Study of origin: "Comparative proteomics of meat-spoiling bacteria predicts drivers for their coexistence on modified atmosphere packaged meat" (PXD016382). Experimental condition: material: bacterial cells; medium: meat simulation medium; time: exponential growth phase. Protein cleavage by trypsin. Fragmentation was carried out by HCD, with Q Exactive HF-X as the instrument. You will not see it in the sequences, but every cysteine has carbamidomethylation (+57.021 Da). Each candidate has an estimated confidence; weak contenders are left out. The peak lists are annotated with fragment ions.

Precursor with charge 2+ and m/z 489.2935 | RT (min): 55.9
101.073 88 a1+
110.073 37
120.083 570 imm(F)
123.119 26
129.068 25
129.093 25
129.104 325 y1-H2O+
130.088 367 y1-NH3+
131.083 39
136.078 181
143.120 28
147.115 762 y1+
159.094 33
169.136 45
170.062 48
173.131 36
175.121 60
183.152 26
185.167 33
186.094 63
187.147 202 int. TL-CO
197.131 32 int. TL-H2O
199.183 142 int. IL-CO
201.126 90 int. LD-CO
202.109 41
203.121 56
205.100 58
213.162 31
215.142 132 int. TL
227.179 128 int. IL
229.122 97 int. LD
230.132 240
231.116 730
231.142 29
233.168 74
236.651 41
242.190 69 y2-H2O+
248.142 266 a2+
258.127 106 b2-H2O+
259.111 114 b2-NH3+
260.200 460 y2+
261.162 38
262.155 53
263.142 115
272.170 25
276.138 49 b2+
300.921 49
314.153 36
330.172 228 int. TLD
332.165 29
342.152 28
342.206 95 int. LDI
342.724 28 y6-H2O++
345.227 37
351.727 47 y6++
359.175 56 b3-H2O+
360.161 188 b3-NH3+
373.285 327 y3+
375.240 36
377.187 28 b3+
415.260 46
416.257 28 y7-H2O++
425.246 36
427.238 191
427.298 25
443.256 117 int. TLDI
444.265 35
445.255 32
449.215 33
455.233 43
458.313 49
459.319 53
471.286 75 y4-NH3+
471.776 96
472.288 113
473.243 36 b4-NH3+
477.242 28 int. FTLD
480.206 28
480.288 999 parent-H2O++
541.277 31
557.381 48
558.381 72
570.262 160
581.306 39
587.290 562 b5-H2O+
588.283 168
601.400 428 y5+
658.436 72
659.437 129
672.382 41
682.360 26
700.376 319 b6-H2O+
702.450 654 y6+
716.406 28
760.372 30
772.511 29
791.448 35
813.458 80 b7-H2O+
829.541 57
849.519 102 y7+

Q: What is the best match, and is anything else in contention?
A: QFTLDILK, probability 0.99
Likely co-fragmented peptide: FGLTVIGIR [z=2] - y1+ 175.121, b2+ 205.100, y3+ 345.227, y4+ 458.313, y5+ 557.381, y6+ 658.436